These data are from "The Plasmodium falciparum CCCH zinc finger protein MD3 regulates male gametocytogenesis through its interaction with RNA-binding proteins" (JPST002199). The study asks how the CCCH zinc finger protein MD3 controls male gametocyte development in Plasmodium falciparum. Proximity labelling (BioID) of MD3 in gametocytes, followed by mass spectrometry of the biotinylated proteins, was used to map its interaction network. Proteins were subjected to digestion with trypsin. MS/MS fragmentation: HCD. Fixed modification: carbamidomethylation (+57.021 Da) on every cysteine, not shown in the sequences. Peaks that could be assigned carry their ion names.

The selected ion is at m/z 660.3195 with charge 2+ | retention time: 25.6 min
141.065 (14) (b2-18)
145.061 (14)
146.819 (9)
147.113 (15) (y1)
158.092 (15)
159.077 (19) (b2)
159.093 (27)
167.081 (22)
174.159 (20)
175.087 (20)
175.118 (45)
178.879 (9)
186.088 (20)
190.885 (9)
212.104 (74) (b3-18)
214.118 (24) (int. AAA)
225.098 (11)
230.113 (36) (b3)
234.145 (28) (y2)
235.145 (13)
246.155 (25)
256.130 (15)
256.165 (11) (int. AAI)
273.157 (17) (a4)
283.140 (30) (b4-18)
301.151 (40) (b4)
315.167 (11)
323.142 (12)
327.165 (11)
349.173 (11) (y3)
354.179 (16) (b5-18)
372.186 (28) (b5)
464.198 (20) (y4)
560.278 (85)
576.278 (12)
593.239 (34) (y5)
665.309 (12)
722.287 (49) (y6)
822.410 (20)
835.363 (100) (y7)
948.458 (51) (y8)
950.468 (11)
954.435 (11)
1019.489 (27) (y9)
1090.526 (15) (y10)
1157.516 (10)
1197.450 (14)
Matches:
  ASAAAILEEDDSK	very high
Modifications: none; Elemental formula: C54H90N14O24; Precursor mass error: -0.6 ppm; Backbone bonds with an ion: 11 of 12; Measured neutral mass: 1318.624 Da; Stretches of unproven order: A1-S2